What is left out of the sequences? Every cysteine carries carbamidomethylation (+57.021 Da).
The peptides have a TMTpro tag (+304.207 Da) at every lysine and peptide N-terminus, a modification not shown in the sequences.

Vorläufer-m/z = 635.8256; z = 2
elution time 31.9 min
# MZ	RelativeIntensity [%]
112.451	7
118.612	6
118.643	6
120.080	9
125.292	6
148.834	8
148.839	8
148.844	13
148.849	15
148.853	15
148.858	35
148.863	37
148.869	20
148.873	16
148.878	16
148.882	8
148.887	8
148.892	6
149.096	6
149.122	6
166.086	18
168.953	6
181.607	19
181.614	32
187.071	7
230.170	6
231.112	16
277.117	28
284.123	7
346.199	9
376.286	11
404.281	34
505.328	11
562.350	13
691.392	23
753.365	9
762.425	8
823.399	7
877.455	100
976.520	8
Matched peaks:
  120.080 immonium F
  166.086 y1
  187.071 internal-GE
  277.117 y2-H2O
  376.286 a1
  404.281 b1
  505.328 b2
  562.350 b3
  691.392 b4
  762.425 b5
  877.455 b6
  976.520 b7
Best hit: VTGEADVEF (secure, 99%)
Mods: only the fixed ones
Formula: C50[13C]7H88N10[15N]2O20
Mass error: -3.7 ppm
Share of listed intensity explained: 43%
Cleavages seen: 8 of 8
Termini: one end was not made by the enzyme
Order not shown by the fragments: none

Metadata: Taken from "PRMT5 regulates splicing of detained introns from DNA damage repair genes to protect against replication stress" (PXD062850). The material is from Homo sapiens. Sample conditions: material: Merkel cell carcinoma cells. Enzyme: trypsin. Mass spectrometer: Orbitrap Eclipse. Fragmentation method: HCD.